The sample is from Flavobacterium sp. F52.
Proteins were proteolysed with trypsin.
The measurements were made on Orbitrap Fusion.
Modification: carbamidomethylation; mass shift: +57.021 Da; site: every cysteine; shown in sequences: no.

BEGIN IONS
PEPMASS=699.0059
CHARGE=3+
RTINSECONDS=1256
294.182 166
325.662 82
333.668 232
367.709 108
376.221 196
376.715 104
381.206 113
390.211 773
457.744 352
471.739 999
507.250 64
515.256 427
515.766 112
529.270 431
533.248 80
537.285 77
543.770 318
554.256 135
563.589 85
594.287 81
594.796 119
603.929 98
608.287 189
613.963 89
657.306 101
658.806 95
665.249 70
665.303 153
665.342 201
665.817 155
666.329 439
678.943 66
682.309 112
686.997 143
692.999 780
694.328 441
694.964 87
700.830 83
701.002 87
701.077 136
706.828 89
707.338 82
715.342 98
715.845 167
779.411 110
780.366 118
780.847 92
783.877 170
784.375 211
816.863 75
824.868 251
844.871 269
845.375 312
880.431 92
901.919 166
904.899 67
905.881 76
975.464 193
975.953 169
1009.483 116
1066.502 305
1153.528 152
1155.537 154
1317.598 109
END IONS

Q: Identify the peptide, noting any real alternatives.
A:
1. KREDHLYSGENTEEIFK (0.99)

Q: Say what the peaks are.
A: y(2) at 294.182 | b(5)^2 at 333.668 | b(6)-H2O^2 at 381.206 | b(6)^2 at 390.211 | b(7)^2 at 471.739 | b(8)^2 at 515.256 | b(4) at 529.270 | b(9)^2 at 543.770 | b(10)^2 at 608.287 | y(11)^2 at 658.806 | b(11)^2 at 665.303 | y(5) at 665.342 | b(5) at 666.329 | precursor-H2O^3 at 692.999 | b(12)-H2O^2 at 706.828 | y(12)^2 at 715.342 | b(12)^2 at 715.845 | b(6) at 779.411 | b(13)^2 at 780.366 | y(13)^2 at 783.877 | y(13)^2 isotope at 784.375 | b(14)^2 at 844.871 | b(14)^2 isotope at 845.375 | y(7) at 880.431 | y(16)-NH3^2 at 975.464 | y(8) at 1009.483 | y(9) at 1066.502 | y(10) at 1153.528

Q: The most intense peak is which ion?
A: m/z 471.739, ion b(7)^2, the first 7 residues (KREDHLY), charge 2+.

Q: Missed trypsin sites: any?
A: The count is 2, after K1 and R2.

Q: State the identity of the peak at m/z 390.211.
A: Identity of m/z 390.211: b(6)^2 - the first 6 residues (KREDHL), charge 2+.

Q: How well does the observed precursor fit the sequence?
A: The computed m/z is 699.0079; the error is therefore -2.8 ppm.